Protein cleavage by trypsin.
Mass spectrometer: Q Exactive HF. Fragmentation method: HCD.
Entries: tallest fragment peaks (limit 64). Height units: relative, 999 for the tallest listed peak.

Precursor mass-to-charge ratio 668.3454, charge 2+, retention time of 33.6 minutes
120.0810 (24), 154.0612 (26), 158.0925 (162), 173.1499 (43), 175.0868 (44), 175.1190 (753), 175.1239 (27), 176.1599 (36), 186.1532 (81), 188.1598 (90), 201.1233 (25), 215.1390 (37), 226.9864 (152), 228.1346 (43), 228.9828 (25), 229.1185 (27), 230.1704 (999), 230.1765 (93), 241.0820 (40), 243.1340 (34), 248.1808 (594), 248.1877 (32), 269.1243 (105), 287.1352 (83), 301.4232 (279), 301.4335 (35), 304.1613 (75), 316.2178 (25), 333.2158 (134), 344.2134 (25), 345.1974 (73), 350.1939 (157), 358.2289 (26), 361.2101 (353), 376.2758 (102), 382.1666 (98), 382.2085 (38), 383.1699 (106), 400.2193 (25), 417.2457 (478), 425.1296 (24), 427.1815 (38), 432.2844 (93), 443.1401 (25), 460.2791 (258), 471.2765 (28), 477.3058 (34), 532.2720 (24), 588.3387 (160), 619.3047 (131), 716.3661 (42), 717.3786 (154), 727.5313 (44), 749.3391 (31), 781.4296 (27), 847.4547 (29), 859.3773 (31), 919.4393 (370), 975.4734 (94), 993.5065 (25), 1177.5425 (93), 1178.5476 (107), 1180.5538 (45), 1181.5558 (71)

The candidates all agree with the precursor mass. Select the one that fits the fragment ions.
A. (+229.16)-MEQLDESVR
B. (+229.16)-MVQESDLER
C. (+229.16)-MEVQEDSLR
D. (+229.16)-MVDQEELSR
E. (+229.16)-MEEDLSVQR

(+229.16)-MVQESDLER, candidate B.

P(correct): 0.99
Peak labels: y(1)-NH3 = 158.0925 | y(1) = 175.1190 | int. DL-CO = 201.1233 | int. LE-CO = 215.1390 | int. VQ = 228.1346 | int. DL = 229.1185 | cleaved tag = 230.1704 | int. LE = 243.1340 | y(2)-NH3 = 287.1352 | y(2) = 304.1613 | a(1) = 333.2158 | b(1) = 361.2101 | y(3)-NH3 = 400.2193 | y(3) = 417.2457 | a(2) = 432.2844 | b(2) = 460.2791 | y(4) = 532.2720 | b(3) = 588.3387 | y(5) = 619.3047 | b(4) = 717.3786 | y(7)-NH3 = 859.3773 | b(6) = 919.4393 | y(8) = 975.4734